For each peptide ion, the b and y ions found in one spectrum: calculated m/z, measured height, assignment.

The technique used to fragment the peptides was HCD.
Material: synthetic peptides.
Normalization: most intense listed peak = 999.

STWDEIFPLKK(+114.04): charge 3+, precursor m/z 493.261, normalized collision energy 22
189.0870 340 b2
261.1557 50 y1
300.1974 330 y4^2
373.7316 160 y5^2
389.2507 40 y2
490.1932 30 b4
502.3347 40 y3
552.3084 70 y8^2
599.3875 999 y4
619.2358 160 b5
645.3481 519 y9^2
695.8719 10 y10^2
732.3199 270 b6
746.4559 330 y5
859.5400 60 y6
879.3883 40 b7
988.5826 40 y7
1103.6095 20 y8

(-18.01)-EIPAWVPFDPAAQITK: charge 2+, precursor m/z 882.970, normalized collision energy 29
248.1605 20 y2
322.1761 130 b3
361.2445 20 y3
393.2133 320 b4
489.3031 40 y4
544.2928 60 y10^2
560.3402 30 y5
579.2925 420 b5
593.8270 20 y11^2
678.3610 80 b6
728.4301 260 y7
770.9116 10 y14^2
843.4570 40 y8
990.5255 20 y9
1087.5782 999 y10
1186.6466 110 y11
1372.7260 10 y12

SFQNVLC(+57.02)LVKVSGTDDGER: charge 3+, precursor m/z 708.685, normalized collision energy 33
175.1190 170 y1
235.1077 370 b2
361.1830 490 y3
363.1663 100 b3
476.2100 260 y4
477.2092 140 b4
532.2543 280 y10^2
576.2776 120 b5
581.7886 70 y11^2
591.2369 70 y5
638.3306 80 y12^2
692.2845 70 y6
718.3459 370 y13^2
749.3060 370 y7
774.8879 470 y14^2
824.4222 230 y15^2
824.9218 170 b15^2
836.3381 999 y8
849.3923 30 b7
881.4436 549 y16^2
882.4352 170 b16^2
935.4065 739 y9
945.4729 340 y17^2
962.4764 30 b8
1063.5015 529 y10
1162.5698 250 y11
1275.6539 130 y12
1435.6846 100 y13

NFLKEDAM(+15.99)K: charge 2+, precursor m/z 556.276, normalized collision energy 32
147.1128 370 y1
262.1186 999 b2
294.1482 140 y2
365.1853 320 y3
369.1786 90 y6^2
375.2027 589 b3
425.7206 330 y7^2
480.2122 170 y4
499.2548 420 y8^2
503.2976 30 b4
609.2549 569 y5
632.3402 120 b5
737.3498 839 y6
747.3672 210 b6
818.4043 140 b7
850.4339 899 y7
965.4397 40 b8
997.5023 30 y8

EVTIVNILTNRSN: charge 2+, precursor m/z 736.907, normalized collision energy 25
133.0608 150 y1
220.0928 40 y2
229.1183 210 b2
330.1660 340 b3
376.1939 70 y3
443.2500 310 b4
490.2368 170 y4
515.7856 40 y9^2
542.3184 190 b5
572.3276 30 y10^2
591.2845 519 y5
622.8515 90 y11^2
627.3643 70 b11^2
656.3614 110 b6
670.8802 30 b12^2
704.3686 759 y6
769.4454 170 b7
817.4526 260 y7
882.5295 50 b8
931.4955 999 y8
1030.5640 819 y9
1143.6481 160 y10
1244.6957 240 y11
1253.7212 30 b11
1340.7533 20 b12

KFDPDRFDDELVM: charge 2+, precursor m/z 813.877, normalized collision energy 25
150.0583 50 y1
249.1267 110 y2
276.1707 30 b2
391.1976 240 b3
491.2534 10 y4
511.2405 20 b8^2
568.7540 50 b9^2
603.2773 20 b5
633.2753 170 b10^2
689.8173 729 b11^2
739.3515 999 b12^2
1021.4738 30 b8
1024.4768 30 y8
1136.5007 30 b9
1236.5565 140 y10
1265.5433 30 b10
1351.5835 30 y11
1378.6273 60 b11

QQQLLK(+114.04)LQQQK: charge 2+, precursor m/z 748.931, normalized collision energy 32
147.1128 130 y1
257.1244 400 b2
275.1714 140 y2
385.1830 140 b3
403.2299 130 y3
498.2671 100 b4
531.2885 370 y4
611.3511 90 b5
620.8723 70 y9^2
644.3726 709 y5
886.5105 999 y6
966.5731 70 b7
999.5945 749 y7
1112.6786 480 y8
1240.7372 290 y9

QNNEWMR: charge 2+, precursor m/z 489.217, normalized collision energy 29
175.1190 749 y1
243.1088 80 b2
306.1594 939 y2
492.2387 999 y3
621.2814 370 y4
735.3243 659 y5
849.3672 270 y6

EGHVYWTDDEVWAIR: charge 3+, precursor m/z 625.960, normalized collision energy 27
175.1190 80 y1
273.1634 80 y4^2
288.2030 70 y2
322.6976 50 y5^2
324.1302 60 b3
359.2401 280 y3
386.6743 20 b6^2
423.1987 110 b4
437.1981 30 b7^2
494.7116 20 b8^2
545.3195 999 y4
552.2251 60 b9^2
586.2620 140 b5
616.7463 50 b10^2
644.3879 280 y5
772.3413 150 b6
773.4304 60 y6
873.3890 60 b7
888.4574 100 y7
988.4159 60 b8
1003.4843 120 y8
1103.4429 100 b9
1232.4855 230 b10
1331.5538 70 b11

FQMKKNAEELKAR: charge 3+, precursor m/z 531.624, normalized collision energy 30
175.1190 86 y1
244.1712 62 y4^2
246.1561 74 y2
276.1343 382 b2
308.6925 25 y5^2
373.2138 12 y6^2
374.2510 160 y3
389.2074 25 b6^2
407.1747 12 b3
408.7323 37 y7^2
424.7260 25 b7^2
465.7538 25 y8^2
487.3351 210 y4
489.2473 49 b8^2
529.8013 284 y9^2
553.7686 49 b9^2
593.8488 308 y10^2
610.3106 37 b10^2
616.3777 234 y5
659.3690 999 y11^2
663.3647 25 b5
674.3581 25 b11^2
723.3983 123 y12^2
745.4203 123 y6
777.4076 12 b6
816.4574 62 y7
930.5003 99 y8
1058.5953 62 y9